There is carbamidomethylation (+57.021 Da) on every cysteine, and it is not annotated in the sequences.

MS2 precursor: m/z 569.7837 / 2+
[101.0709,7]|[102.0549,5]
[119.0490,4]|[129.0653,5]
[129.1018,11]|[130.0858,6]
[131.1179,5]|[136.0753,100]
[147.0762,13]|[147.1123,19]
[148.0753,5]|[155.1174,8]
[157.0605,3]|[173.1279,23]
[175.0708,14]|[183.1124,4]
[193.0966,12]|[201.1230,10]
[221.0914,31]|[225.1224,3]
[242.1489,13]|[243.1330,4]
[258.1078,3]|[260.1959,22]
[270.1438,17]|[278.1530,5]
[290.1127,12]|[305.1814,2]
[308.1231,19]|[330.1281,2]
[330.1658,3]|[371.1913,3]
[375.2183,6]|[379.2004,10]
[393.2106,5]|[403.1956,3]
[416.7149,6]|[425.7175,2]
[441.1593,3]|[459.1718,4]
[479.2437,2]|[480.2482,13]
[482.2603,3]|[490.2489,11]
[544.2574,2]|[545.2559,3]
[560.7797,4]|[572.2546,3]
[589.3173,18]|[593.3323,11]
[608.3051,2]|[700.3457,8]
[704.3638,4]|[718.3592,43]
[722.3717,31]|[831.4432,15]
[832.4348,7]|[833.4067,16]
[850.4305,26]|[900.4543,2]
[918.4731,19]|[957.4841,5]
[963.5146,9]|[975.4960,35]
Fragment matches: y1 (147.1123), y2 (260.1959), y3 (375.2183), y4 (490.2489), y5 (589.3173), y6 (718.3592), y7 (831.4432), y8 (918.4731), y9 (975.4960), b2 (221.0914), b3 (308.1231), y1-H2O (129.1018), y1-NH3 (130.0858), y6-H2O (700.3457), y9-H2O (957.4841), y9-H2O^2 (479.2437), b3-H2O (290.1127), b4-H2O (403.1956), a2 (193.0966), precursor-H2O^2 (560.7797), int SI-CO (173.1279), int SI-H2O (183.1124), int SI (201.1230), int IE-H2O (225.1224), int IE (243.1330), int VDD (330.1281), int SIE (330.1658), int EVDD (459.1718), immonium E (102.0549), immonium Y (136.0753)
ID: YGSIEVDDLK, confident
Modifications: none
Theoretical neutral mass: 1137.5554 Da
Error: -2.2 ppm
Share of listed intensity explained: 63%
Cleavages seen: 9 of 9
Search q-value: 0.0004
Probably co-isolated: SSLQELTTMK/2 at m/z 569.29, with b2 (175.0708), y2 (278.1530), y3 (379.2004), y4 (480.2482), b5 (545.2559), y5 (593.3323), y6 (722.3717), y7 (850.4305), y8 (963.5146)

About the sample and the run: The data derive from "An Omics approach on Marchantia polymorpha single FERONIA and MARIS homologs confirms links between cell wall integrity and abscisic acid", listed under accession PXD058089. Taxonomy: Marchantia polymorpha. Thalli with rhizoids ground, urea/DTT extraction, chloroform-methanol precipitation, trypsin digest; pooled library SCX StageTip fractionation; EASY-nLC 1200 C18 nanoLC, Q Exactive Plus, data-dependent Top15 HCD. Sample conditions: run type: fraction series; material: thallus with rhizoids; pooled conditions: Tak-1, Tak-2, Mpfer-1, Mpmri-1; extract: strong cation exchange fractionation; fraction: SCX fraction 5. Enzyme used for proteolysis: trypsin. How were the spectra acquired? On Q Exactive Plus, using HCD.